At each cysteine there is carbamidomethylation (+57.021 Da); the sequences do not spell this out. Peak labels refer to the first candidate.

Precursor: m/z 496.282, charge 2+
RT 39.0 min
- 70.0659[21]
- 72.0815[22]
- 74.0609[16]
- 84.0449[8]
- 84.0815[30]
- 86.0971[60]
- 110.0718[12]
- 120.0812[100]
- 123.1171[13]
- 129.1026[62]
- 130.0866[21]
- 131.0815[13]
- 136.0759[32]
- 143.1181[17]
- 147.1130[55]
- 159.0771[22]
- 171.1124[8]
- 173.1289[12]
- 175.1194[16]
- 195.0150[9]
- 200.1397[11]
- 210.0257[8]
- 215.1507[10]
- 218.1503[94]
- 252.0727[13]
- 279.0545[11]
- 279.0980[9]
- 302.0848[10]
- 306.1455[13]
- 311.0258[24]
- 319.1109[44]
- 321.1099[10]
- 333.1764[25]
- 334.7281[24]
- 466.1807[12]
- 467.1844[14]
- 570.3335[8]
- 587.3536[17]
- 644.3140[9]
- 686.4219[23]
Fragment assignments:
* 147.11 = y1
* 587.35 = y5
* 686.42 = y6
* 159.08 = b2
* 306.15 = b3
* 129.10 = y1-H2O
* 130.09 = y1-NH3
* 74.06 = a1
* 131.08 = a2
* 72.08 = immonium V
* 84.04 = immonium Q-NH3
* 84.08 = immonium K-NH3
* 86.10 = immonium L/I
* 120.08 = immonium F
Suggested sequence: TGFVQQAIK, 95%
PTMs: none
Formula: C45H74N12O13
Theoretical neutral mass: 990.5498 Da
Explained intensity: 49%
Backbone bonds with an ion: 4 of 8
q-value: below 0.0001

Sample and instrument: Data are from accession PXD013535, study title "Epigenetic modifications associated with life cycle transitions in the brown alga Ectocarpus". Taxon: Ectocarpus siliculosus. Sample details: strain: Ec32; material: histones from isolated nuclei; extract: acid-extracted histones, SDS-PAGE gel band, protease digest. The digest was prepared with trypsin. MS2 spectra: HCD, acquired on Q Exactive HF-X.